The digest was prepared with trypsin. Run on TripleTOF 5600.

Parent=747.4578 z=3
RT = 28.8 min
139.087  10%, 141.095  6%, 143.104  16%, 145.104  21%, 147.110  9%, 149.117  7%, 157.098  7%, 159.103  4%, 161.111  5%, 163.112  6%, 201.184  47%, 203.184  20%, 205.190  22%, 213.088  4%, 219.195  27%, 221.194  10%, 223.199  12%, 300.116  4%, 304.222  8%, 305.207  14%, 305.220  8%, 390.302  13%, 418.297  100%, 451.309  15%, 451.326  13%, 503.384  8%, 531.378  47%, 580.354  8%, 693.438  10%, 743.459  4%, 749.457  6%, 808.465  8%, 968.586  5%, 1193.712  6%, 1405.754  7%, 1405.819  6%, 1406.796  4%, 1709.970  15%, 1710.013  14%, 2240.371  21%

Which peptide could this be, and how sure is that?
(itraq8)-LIPDSIGK(itraq8)DIEK(itraq8)
Probability: 99%

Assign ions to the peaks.
451.33: y1 +K(itraq8)
580.35: y2 +E
693.44: y3 +I
808.47: y4 +D
749.46: y8 2+
1709.97: y10 +PD
418.30: b1 +(itraq8)-L
531.38: b2 +I
743.46: b4 +PD
390.30: a1
503.38: a2
213.09: int(PD)
300.12: int(PDS)

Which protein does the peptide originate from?
Small ribosomal subunit protein eS1 (RPS3A, P61246), residues 184 to 195; it is shared, with other genes numbering 2.

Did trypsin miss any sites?
1 found, after K8.

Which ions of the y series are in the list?
y1, y2, y3, y4, y8 and y10.

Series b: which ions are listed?
b1, b2 and b4.